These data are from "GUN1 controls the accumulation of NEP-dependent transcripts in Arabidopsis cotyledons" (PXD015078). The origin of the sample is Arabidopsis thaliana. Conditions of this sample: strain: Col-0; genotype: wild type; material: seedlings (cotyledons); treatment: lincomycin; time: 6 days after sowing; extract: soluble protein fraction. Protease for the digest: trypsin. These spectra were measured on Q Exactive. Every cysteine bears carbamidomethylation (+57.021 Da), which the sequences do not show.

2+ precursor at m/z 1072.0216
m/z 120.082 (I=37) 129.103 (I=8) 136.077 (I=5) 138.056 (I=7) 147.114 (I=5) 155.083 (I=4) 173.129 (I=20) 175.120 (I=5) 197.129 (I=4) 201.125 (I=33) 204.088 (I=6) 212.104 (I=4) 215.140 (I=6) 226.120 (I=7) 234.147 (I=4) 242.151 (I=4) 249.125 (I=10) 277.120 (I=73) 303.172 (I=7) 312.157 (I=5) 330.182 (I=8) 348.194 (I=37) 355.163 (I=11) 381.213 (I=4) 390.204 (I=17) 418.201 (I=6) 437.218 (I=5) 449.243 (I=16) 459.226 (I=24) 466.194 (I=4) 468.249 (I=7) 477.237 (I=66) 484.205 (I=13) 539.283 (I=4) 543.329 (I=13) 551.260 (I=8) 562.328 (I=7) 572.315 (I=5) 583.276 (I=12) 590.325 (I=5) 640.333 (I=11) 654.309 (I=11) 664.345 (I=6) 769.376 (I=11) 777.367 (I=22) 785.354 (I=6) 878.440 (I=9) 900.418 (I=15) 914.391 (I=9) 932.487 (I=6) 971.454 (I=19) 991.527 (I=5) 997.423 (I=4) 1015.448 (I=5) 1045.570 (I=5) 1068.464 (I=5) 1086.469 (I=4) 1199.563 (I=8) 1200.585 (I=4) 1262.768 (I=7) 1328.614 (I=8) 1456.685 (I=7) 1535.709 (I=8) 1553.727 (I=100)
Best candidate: SIFEIPGAEEVAMETASFSK (confidence 0.99)
Calculated monoisotopic mass: 2142.0191 Da; Cleavages seen: 16 of 19; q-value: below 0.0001; Protein's organism: Arabidopsis thaliana; Order taken from the database: S1-I2, G7-A8, E10-V11
Assigned peaks:
120.082	imm. F
129.103	y1-H2O
147.114	y1
155.083	PG internal
173.129	a2
201.125	b2
226.120	PGA internal
234.147	y2
249.125	FE-CO internal
277.120	FE internal
330.182	b3-H2O
348.194	b3
355.163	PGAE internal
381.213	y3
390.204	IFE internal
449.243	a4
459.226	b4-H2O
468.249	y4
477.237	b4
484.205	PGAEE internal
539.283	y5
562.328	a5
572.315	b5-H2O
583.276	PGAEEV internal
590.325	b5
640.333	y6
769.376	y7
777.367	y15 2+
900.418	y8
971.454	y9
1199.563	y11
1328.614	y12
1456.685	y14
1535.709	y15-H2O
1553.727	y15